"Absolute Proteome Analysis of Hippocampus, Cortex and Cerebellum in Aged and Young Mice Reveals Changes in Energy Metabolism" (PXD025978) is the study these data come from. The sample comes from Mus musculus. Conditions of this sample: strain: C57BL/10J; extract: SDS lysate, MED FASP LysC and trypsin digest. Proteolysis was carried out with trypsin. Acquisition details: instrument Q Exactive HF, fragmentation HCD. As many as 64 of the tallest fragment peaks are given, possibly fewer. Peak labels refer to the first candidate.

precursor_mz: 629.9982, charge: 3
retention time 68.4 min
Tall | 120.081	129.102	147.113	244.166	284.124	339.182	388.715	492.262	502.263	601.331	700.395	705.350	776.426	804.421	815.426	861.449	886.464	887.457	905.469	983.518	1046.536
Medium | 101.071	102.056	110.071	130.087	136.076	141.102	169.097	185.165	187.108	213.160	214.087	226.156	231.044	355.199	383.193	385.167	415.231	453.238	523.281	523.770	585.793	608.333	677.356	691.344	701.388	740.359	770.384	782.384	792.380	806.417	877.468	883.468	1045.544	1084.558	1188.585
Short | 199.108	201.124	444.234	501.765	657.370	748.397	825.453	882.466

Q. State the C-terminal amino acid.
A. Lysine, symbol K.

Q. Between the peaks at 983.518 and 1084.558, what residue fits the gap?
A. The residue mass of threonine (T) is 101.048, which matches the gap of 101.040.

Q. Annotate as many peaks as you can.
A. Imm-Q = 101.071 | Imm-F = 120.081 | y_1-H2O = 129.102 | y_1-NH3 = 130.087 | internal-PA-CO = 141.102 | y_1 = 147.113 | internal-PA = 169.097 | internal-VS = 187.108 | internal-TP = 199.108 | internal-VT = 201.124 | y_2-H2O = 226.156 | y_2 = 244.166 | internal-PAD = 284.124 | internal-PADV = 383.193 | y_4 = 415.231 | b_8-H2O++ = 444.234 | b_8++ = 453.238 | y_10++ = 492.262 | b_9++ = 501.765 | y_5 = 502.263 | b_11-H2O++ = 585.793 | y_6 = 601.331 | a_6 = 677.356 | y_7 = 700.395 | b_6 = 705.350 | a_7 = 776.426 | b_7 = 804.421 | y_8 = 815.426 | a_8 = 877.468 | y_9 = 886.464 | b_8-H2O = 887.457 | b_8 = 905.469 | y_10 = 983.518 | y_11 = 1084.558 | b_11 = 1188.585

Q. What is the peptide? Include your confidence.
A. LGCRQFVTPADVVSGNPK
Estimated probability: 0.99

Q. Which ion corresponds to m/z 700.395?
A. m/z 700.395 is identified as y_7, representing the last 7 residues (VVSGNPK), charge 1+.

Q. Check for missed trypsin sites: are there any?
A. The missed-cleavage count is 1, with no cut after R4.